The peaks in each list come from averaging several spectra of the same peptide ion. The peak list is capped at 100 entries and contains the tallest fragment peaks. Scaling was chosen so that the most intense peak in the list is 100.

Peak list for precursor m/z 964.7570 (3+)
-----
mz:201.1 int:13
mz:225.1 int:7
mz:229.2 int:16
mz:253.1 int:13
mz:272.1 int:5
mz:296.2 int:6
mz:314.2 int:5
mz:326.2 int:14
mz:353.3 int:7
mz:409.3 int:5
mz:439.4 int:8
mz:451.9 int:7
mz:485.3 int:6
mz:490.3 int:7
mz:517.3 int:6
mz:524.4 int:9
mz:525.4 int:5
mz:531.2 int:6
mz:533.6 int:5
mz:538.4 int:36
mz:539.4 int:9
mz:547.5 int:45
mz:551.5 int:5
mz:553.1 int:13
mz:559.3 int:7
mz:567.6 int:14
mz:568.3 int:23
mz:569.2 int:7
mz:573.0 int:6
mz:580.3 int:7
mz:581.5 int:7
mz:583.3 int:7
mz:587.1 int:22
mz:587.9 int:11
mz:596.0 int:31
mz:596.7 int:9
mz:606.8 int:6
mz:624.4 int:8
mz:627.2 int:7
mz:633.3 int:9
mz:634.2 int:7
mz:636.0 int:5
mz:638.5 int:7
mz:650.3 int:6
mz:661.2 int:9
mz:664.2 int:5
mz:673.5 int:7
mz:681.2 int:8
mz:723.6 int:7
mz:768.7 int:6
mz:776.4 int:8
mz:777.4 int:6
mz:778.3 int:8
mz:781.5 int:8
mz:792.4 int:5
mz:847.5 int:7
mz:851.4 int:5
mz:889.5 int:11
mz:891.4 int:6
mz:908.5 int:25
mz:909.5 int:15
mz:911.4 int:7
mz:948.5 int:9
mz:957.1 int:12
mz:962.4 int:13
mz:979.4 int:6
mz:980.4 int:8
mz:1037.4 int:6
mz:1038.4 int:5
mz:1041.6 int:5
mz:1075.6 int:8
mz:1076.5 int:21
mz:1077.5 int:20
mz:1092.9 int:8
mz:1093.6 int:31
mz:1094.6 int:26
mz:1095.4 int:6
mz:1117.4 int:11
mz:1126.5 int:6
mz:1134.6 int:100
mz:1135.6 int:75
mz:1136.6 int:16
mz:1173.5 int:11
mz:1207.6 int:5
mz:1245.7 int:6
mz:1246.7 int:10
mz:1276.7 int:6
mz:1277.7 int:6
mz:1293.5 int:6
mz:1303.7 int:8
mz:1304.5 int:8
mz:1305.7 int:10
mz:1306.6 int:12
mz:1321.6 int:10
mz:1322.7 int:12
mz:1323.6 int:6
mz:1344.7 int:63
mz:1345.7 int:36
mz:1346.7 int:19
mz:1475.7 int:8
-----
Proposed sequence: Q(-17.03)ANVQHDADNPMPM(+15.99)PIPEGAFAEEER
Confidence: uncertain, 55%
Could also be: Q(-17.03)ANVQHDADNPM(+15.99)PMPIPEGAFAEEER, uncertain, 45%
The peaks do not settle the modification site.
From protein: UPF0053 inner membrane protein YoaE (yoaE, P0AEC0)
Taxon: Escherichia coli
Fragment assignments (top candidate):
ion	m/z
b(5)	524.4
y(11)(2+)	624.4
y(5)	633.3
b(6)	661.2
b(7)	776.4
b(8)	847.5
y(7)	851.4
y(8)-NH3	891.4
y(8)	908.5
y(8) isotope	909.5
y(17)-H2O(2+)	957.1
b(9)	962.4
y(9)	1037.4
y(9) isotope	1038.4
b(10)	1076.5
y(10)	1134.6
y(10) isotope	1135.6
b(11)	1173.5
b(12)	1304.5
y(12)	1344.7
y(12) isotope	1345.7

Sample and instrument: The sample originates from Escherichia coli. Fragmentation | HCD. Expect fragment mass errors of up to 0.5 m/z.